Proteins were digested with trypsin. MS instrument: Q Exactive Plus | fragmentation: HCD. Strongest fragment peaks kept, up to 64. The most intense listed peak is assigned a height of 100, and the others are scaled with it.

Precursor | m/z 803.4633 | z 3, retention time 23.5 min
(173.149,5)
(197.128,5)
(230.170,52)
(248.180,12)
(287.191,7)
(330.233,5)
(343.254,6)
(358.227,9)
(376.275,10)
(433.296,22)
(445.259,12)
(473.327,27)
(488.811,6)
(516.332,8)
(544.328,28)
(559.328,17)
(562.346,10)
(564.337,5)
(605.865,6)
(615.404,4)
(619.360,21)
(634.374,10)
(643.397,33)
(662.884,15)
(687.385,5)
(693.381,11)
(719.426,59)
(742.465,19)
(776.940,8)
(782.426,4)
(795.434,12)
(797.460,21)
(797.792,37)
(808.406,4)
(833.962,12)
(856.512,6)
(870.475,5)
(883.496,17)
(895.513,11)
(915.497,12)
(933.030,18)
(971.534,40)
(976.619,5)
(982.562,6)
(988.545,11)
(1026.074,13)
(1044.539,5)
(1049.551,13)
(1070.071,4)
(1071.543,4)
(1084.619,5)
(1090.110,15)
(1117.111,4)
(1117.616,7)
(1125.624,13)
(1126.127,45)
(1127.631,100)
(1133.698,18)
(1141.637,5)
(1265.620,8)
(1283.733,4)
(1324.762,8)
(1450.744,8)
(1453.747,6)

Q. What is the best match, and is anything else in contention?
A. [TMT6plex]-GASVVVNDLGGSFK[TMT6plex]GEGK[TMT6plex] (prob. 99%)

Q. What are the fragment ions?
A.
tag ion 230.17
b1 287.19
a2 330.23
b2 358.23
y1 376.28
y2 433.30
b3 445.26
y5++ 488.81
a4 516.33
b4 544.33
y7++ 605.87
a5 615.40
y4 619.36
y8++ 634.37
b5 643.40
y9++ 662.88
y10++ 719.43
b6 742.47
y11++ 776.94
parent-H2O+++ 797.46
parent-NH3+++ 797.79
y12++ 833.96
b7 856.51
y13++ 883.50
b14++ 895.51
y14++ 933.03
b8 971.53
y5 976.62
y15++ 982.56
b16++ 988.55
y16++ 1026.07
b9 1084.62
b10 1141.64
y9 1324.76

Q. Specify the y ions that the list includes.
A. y1, y2, y4, y5, y7, y8, y9, y10, y11, y12, y13, y14, y15 and y16.